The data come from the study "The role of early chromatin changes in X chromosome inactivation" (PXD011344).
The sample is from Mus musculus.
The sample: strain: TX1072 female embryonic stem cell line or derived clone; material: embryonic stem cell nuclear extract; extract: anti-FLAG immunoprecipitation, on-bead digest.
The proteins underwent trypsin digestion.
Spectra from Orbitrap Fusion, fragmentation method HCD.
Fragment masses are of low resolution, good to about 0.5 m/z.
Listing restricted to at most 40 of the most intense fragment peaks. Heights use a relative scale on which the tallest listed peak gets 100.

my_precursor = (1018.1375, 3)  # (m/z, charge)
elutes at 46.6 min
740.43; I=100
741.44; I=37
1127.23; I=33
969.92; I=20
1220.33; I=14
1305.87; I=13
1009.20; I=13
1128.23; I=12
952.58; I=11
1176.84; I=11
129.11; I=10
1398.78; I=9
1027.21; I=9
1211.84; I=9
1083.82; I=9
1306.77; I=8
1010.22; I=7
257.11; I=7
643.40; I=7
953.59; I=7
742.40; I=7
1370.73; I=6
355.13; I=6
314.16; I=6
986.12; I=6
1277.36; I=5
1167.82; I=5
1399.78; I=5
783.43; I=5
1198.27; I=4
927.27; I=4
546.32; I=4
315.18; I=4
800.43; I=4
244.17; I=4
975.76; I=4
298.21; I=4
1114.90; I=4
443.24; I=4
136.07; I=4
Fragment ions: 546.32 -> y5, 643.40 -> y6 +P, 740.43 -> y7 +P, 952.58 -> y9 +PD, 1027.21 -> y18++, 1083.82 -> y19++ +L, 1127.23 -> y20++ +S, 1176.84 -> y21++ +V, 1220.33 -> y22++ +S, 1277.36 -> y23++ +N, 1305.87 -> y24++ +G, 1398.78 -> y26++ +GE, 975.76 -> y27+++ +Q, 129.11 -> b2 +GA, 257.11 -> b3 +Q, 314.16 -> b4 +G, 443.24 -> b5 +E, 800.43 -> b9, 1211.84 -> y22-NH3++, 783.43 -> b9-NH3, 136.07 -> immonium Y, 741.44 -> y7 isotope, 953.59 -> y9 isotope
First choice: GAQGEGNSVSLDFQNSYMSKPDPPPSQSK
Match confidence: very strong, 99%
Elemental formula: C129H198N36O48S; Monoisotopic mass: 3051.3880 Da; Intensity explained: 73%; Bond coverage: 14 of 28; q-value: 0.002; Protein: Tight junction protein 1 (Tjp1, P39447); Protein positions: 1451-1479; Protein's organism: Mus musculus; Neutral mass: 3051.391 Da